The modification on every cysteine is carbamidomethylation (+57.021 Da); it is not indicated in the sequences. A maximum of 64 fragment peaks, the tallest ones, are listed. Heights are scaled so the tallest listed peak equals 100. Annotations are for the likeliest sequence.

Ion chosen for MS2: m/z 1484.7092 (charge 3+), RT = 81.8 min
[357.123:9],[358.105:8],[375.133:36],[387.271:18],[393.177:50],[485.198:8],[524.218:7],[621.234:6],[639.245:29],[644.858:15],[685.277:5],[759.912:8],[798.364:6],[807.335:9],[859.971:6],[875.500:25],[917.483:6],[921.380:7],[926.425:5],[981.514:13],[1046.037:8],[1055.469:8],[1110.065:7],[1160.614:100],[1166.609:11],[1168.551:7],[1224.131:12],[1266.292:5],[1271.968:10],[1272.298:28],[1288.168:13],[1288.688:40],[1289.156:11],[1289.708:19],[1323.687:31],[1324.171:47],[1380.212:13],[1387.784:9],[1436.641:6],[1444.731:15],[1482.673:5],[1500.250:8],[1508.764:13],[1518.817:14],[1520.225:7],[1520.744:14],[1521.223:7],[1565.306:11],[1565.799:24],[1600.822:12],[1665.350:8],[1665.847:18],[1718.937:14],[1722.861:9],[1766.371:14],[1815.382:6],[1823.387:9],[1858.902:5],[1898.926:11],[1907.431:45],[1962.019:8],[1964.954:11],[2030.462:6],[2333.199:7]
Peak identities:
375.133 → int(QMD)
387.271 → y3
393.177 → b3
485.198 → int(PANSD)
524.218 → b4
621.234 → b5-H2O
639.245 → b5
644.858 → y11++
759.912 → y13++
807.335 → b7
859.971 → y15++
875.500 → y7
917.483 → y16++
921.380 → b8
981.514 → y18++
1046.037 → y19++
1110.065 → y20++
1160.614 → y10
1166.609 → y21++
1224.131 → y22++
1380.212 → y25++
1387.784 → y12
1444.731 → y26++
1500.250 → y27-NH3++
1508.764 → y27++
1518.817 → y13
1565.306 → y28++
1565.799 → y28++ 13C
1600.822 → y29++
1665.350 → y30++
1665.847 → y30++ 13C
1718.937 → y15
1722.861 → y31++
1766.371 → y32++
1823.387 → y33++
1858.902 → y34++
1898.926 → y35-NH3++
1907.431 → y35++
1962.019 → y18
1964.954 → y36++
2030.462 → y37++
Ranking:
1. TYQMDPANSDEALQEIAQDLQEGADTVMVKPGMPYLDVIR: firm, 99%
Molecular formula: C191H303N49O67S3
Monoisotopic mass: 4451.0971 Da
Precursor error: +1.9 ppm
Matched intensity: 68%
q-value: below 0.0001
From protein: Delta-aminolevulinic acid dehydratase (hemB, A0A6L9JMR6)
Residues: 230-269
Neutral mass: 4451.106 Da
Order taken from the database: T1-Q3, I16-Q18, G23-A24, T26-V27, P31-M33, P34-D37, V38-R40

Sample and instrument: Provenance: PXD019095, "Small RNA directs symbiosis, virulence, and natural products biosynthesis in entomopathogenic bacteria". The biological source of the sample is Photorhabdus laumondii. The protease here was trypsin. Acquired on Q Exactive.